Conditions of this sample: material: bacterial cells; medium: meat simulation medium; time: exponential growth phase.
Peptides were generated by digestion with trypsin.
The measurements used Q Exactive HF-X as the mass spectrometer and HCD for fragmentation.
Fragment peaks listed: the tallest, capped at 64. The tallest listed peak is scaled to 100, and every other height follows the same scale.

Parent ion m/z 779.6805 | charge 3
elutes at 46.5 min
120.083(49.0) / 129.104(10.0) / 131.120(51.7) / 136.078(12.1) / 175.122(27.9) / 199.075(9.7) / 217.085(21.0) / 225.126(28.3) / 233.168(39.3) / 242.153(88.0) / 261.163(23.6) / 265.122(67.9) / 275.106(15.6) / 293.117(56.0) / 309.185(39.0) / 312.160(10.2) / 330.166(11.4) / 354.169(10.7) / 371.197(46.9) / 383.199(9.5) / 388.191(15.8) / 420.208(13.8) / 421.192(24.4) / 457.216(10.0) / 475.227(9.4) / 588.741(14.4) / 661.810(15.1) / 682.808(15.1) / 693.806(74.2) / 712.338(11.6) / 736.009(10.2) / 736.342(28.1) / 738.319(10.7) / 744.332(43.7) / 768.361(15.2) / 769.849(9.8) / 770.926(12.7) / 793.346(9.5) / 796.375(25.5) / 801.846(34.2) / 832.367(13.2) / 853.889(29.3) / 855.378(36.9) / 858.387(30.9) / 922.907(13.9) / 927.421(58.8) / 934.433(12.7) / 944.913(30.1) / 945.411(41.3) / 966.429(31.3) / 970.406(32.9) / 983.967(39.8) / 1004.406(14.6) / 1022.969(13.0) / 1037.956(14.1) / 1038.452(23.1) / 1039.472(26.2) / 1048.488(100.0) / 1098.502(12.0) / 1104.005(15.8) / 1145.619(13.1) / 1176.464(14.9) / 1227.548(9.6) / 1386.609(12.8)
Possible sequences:
1. EYLSELDTPIGDGDHGM[Oxidation]NMAR, probability 55%
2. EYLSELDTPIGDGDHGMNM[Oxidation]AR, probability 35%
Fragment annotation (first sequence): y1 175.122, y7 832.367, y11 1176.464, y11^2 588.741, y13 1386.609, y13^2 693.806, y14^2 744.332, y15^2 801.846, y16^2 858.387, y17^2 922.907, y18^2 966.429, y19^2 1022.969, b2 293.117, b9 1048.488, y13-CH4SO^2 661.810, y15-CH4SO^2 769.849, y18-CH4SO^2 934.433, b2-H2O 275.106, b3-H2O 388.191, b4-H2O 475.227, a2 265.122, PIGD internal 383.199, imm(Y) 136.078